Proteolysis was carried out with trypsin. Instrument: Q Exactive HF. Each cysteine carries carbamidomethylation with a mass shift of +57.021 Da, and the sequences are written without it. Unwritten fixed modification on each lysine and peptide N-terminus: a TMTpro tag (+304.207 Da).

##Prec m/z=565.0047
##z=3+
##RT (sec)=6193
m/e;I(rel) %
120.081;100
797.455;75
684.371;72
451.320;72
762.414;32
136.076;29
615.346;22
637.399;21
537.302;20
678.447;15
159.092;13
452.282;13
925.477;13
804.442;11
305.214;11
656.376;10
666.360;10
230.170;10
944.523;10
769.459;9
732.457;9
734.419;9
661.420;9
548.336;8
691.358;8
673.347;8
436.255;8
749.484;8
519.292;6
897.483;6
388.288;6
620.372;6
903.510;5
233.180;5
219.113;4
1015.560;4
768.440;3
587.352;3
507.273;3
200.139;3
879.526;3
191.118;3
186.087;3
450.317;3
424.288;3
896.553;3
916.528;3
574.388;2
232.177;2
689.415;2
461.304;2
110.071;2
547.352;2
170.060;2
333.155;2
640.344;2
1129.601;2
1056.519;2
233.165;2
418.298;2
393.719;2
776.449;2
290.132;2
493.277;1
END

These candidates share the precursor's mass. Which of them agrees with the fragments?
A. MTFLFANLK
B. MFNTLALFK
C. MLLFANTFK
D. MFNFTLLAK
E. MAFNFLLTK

Candidate A. Ion matches (b and y): 11 for A, 2 for B, 2 for C, 2 for D and 2 for E.

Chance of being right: 0.99
Interpreted peaks:
120.08 imm. F
186.09 internal AN
191.12 internal FA-CO
219.11 internal FA
305.21 intact tag
333.16 internal FAN
436.26 b1+
451.32 y1+
519.29 b2-H2O+
537.30 b2+
620.37 y8-H2O++
656.38 a3+
661.42 y3-NH3+
666.36 b3-H2O+
678.45 y3+
684.37 b3+
732.46 y4-NH3+
749.48 y4+
769.46 a4+
797.46 b4+
879.53 y5-NH3+
896.55 y5+
916.53 a5+
944.52 b5+
1015.56 b6+
1129.60 b7+